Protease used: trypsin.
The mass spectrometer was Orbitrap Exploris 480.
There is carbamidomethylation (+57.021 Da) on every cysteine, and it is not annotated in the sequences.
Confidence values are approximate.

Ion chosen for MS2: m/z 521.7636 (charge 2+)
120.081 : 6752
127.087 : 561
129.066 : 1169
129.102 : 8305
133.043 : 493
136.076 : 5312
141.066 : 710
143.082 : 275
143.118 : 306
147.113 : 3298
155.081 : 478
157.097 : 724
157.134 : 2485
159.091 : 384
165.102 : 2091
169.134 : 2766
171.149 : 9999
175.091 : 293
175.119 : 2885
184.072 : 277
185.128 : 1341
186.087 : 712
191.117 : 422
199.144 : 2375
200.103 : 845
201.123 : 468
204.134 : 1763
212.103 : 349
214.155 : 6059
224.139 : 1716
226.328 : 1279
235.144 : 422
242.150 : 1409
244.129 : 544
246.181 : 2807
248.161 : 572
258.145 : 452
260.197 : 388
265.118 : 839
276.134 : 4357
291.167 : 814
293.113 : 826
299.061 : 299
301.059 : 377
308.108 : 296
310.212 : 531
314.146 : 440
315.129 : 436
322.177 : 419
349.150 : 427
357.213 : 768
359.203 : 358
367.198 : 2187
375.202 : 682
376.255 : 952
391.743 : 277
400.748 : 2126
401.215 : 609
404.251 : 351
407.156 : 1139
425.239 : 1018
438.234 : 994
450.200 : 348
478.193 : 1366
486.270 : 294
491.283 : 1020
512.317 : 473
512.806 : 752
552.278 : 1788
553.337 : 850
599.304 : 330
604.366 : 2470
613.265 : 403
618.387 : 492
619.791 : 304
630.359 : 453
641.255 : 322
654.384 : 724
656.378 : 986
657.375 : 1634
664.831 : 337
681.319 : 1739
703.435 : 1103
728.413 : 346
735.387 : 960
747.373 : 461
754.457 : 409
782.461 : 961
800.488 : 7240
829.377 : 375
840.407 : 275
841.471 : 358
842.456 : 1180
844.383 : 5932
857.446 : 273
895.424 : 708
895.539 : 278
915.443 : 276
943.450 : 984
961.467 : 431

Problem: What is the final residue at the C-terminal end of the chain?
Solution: K, that is, lysine.

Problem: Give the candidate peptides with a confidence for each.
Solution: VVYENAYGK
ID confidence: very strong, 99%

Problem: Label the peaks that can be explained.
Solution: y1-H2O (129.102), immonium Y (136.076), y1 (147.113), a2 (171.149), b2 (199.144), y2 (204.134), internal ENA (315.129), internal NAY (349.150), y3 (367.198), internal YEN (407.156), y4 (438.234), internal YENA (478.193), y5 (552.278), y6 (681.319), y7 (844.383), y8 (943.450)
Probably co-isolated: QLPVLDKTK (2+), giving b2 (242.150), y2 (248.161), y3 (376.255), y4 (491.283), y5 (604.366), y6 (703.435), y7 (800.488)